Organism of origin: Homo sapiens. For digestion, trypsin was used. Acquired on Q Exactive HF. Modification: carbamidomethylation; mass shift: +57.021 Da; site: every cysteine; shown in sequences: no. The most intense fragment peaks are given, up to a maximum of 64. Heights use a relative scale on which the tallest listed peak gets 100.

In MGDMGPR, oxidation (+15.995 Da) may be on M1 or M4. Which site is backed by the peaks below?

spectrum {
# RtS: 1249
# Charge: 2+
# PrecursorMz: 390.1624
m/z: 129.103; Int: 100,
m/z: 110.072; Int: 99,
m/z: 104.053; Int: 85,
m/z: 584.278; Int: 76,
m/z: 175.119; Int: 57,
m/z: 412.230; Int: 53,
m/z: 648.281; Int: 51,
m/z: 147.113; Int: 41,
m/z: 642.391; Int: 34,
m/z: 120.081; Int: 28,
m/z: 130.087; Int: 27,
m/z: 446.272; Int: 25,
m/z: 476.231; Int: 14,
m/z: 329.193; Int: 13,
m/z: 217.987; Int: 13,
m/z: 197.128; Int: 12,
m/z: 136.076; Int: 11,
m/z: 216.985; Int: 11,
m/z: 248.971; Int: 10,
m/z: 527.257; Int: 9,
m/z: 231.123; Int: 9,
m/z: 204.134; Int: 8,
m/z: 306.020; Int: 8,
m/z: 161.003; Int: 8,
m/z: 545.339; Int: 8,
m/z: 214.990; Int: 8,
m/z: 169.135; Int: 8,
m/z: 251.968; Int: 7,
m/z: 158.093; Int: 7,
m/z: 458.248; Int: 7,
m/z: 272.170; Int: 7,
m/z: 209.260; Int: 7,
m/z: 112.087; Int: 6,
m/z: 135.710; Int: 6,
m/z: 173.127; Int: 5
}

A modification at M4 accounts for y4 at 476.231 and y6 at 648.281, whereas one at M1 does not. Assigned site M4: MGDM[Oxidation]GPR.

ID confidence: 0.99
Labelled peaks: 104.053 = imm. M, 112.087 = imm. R-NH3, 158.093 = y1-NH3, 175.119 = y1, 272.170 = y2, 329.193 = y3, 412.230 = y4-CH4SO, 476.231 = y4, 527.257 = y5-CH4SO, 584.278 = y6-CH4SO, 648.281 = y6